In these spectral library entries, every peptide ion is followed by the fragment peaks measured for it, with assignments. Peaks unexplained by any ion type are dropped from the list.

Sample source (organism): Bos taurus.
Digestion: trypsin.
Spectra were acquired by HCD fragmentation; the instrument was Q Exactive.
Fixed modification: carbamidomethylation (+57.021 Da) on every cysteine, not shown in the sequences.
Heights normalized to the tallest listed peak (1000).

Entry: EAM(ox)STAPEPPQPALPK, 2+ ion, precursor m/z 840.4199
1333.731 (60) y13 isotope
1332.719 (47) y13
1245.686 (49) y12
1144.635 (235) y11
1073.598 (1000) y10
847.513 (577) y8
607.241 (59) b6
604.348 (155) int. PPQPAL
589.230 (160) b6-H2O
525.339 (238) y5
518.190 (96) b5-H2O
424.257 (62) y8 2+
417.144 (64) b4-H2O
357.250 (47) y3
348.124 (137) b3
330.112 (291) b3-H2O
323.173 (69) int. PPQ
244.166 (295) y2
Estimated probability: 99%

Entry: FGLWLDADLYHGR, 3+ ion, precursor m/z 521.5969
946.430 (1000) y8
831.407 (446) y7
760.375 (344) y6
614.792 (428) y10-NH3 2+
532.260 (602) y4
473.721 (440) y8 2+
416.207 (306) y7 2+
369.201 (317) y3
205.097 (344) b2
159.091 (869) W immonium
Estimated probability: 99%

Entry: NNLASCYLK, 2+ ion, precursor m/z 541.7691
854.444 (926) y7
741.359 (1000) y6
670.324 (651) y5
583.290 (198) y4
342.177 (258) b3
325.149 (202) b3-NH3
260.196 (192) y2
229.094 (617) b2
212.067 (296) b2-NH3
147.113 (375) y1
Estimated probability: 99%

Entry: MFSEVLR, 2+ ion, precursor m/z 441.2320
750.427 (325) y6
603.345 (1000) y5
288.204 (579) y2
251.121 (621) a2
175.119 (948) y1
Estimated probability: 95%